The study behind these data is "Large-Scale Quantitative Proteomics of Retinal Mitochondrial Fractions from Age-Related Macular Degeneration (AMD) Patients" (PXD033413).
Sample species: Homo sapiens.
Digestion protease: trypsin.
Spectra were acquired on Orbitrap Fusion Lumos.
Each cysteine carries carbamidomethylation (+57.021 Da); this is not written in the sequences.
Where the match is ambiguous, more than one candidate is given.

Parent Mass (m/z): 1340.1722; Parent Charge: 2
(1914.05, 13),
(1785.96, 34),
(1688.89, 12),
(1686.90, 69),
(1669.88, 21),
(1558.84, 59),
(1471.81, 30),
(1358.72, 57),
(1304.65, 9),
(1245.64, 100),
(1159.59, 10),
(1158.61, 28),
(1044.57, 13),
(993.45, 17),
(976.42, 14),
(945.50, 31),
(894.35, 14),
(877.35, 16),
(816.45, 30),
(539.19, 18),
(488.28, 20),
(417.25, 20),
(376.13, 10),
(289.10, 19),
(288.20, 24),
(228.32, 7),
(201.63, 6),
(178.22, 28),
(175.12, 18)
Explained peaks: {"y1 +R": 175.12, "y2 +I": 288.20, "y3 +E": 417.25, "y4 +A": 488.28, "y7 +SQL": 816.45, "y8 +E": 945.50, "y9 +V": 1044.57, "y10 +N": 1158.61, "y11 +S": 1245.64, "y12 +I": 1358.72, "y13 +L": 1471.81, "y14 +S": 1558.84, "y15 +Q": 1686.90, "y16 +V": 1785.96, "y17 +Q": 1914.05, "b4": 539.19, "b8": 993.45, "y15-NH3": 1669.88, "b7-NH3": 877.35, "b8-NH3": 976.42, "int CQ": 289.10, "int SCQ": 376.13}
Likeliest peptide: YSCQLNQVQSLISNVESQLAEIR - 0.99
Mods: only the fixed ones; Theoretical neutral mass: 2678.3334 Da; Precursor error: -1.3 ppm; Intensity explained: 88%; Backbone bonds with an ion: 16 of 22; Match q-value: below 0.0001; Measured neutral mass: 2678.330 Da